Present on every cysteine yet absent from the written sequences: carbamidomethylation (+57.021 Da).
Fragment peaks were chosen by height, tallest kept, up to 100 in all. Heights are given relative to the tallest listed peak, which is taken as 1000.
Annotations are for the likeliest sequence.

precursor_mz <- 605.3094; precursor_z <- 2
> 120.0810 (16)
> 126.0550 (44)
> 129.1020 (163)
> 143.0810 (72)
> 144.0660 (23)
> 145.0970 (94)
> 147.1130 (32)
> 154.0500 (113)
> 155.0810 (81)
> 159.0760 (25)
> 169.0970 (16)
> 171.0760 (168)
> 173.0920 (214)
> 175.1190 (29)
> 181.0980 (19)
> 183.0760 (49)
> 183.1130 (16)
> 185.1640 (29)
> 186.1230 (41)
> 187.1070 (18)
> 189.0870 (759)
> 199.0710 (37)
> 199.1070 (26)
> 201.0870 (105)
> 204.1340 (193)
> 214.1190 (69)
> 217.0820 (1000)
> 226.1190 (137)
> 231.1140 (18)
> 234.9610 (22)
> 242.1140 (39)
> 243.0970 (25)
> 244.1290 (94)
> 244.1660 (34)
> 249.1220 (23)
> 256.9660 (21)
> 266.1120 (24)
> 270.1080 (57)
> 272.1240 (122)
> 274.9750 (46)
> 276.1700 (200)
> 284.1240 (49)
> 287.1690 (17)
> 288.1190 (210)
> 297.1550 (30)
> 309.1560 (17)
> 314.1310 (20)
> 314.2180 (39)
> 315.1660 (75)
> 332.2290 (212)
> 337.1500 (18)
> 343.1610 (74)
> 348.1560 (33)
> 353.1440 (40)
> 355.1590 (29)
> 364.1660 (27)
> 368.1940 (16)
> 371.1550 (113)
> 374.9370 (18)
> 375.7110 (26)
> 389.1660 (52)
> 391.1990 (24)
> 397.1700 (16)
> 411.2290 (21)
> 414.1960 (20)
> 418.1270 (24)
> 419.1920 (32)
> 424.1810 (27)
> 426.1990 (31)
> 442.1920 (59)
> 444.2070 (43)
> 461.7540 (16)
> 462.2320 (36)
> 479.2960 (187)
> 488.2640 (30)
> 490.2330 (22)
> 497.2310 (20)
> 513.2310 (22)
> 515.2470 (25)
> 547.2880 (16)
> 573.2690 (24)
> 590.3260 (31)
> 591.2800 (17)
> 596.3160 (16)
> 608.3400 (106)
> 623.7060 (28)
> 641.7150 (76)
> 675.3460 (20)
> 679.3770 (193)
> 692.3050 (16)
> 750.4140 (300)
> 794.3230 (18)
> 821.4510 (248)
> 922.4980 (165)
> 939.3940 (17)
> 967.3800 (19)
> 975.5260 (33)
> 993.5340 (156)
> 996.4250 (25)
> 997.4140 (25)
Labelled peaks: 147.11 y1 +K | 204.13 y2 +G | 332.23 y3 +K | 479.30 y4 +F | 608.34 y5 +E | 679.38 y6 +A | 750.41 y7 +A | 375.71 y7++ | 821.45 y8 +A | 411.23 y8++ | 922.50 y9 +T | 461.75 y9++ | 993.53 y10 +A | 217.08 b2 +SE | 288.12 b3 +A | 389.17 b4 +T | 129.10 y1-H2O | 186.12 y2-H2O | 187.11 y2-NH3 | 314.22 y3-H2O | 590.33 y5-H2O | 975.53 y10-H2O | 488.26 y10-H2O++ | 199.07 b2-H2O | 270.11 b3-H2O | 371.16 b4-H2O | 442.19 b5-H2O | 513.23 b6-H2O | 189.09 a2 | 143.08 internal AA | 145.10 internal AT-CO | 155.08 internal AT-H2O | 173.09 internal AT | 183.08 internal EA-H2O | 201.09 internal EA | 214.12 internal AAA | 226.12 internal ATA-H2O | 244.13 internal ATA | 272.12 internal AAE | 276.17 internal FK | 315.17 internal ATAA | 343.16 internal AAAE | 348.16 internal AEF | 419.19 internal AAEF | 462.23 internal EFKG | 120.08 imm(F)
Likeliest peptide: SEATAAAEFKGK 0.99
Modifications: none
Monoisotopic mass: 1208.6037 Da
Precursor mass error: +0.4 ppm
Bonds covered: 10 of 11
Source protein: phosphoenolpyruvate carboxykinase (GTP) (MGAL_10B018446, A0A8B6CG53)
Location: 485-496
Taxon: Mytilus galloprovincialis

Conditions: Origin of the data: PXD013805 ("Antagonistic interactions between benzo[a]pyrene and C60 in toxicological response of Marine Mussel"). The sample was taken from Mytilus galloprovincialis. Marine mussels were exposed for 3 days to benzo[a]pyrene, fullerene (nC60) or mixtures of benzo[a]pyrene with 1 mg/L nC60, against a DMSO vehicle control, to study the interaction of the two contaminants. Label-free shotgun proteomics of digestive gland tissue (3 pooled mussels per replicate) was used alongside DNA damage biomarkers and chemical uptake measurements. Conditions of this sample: material: digestive gland. Cleavage enzyme: trypsin. MS/MS acquired on LTQ Orbitrap Velos.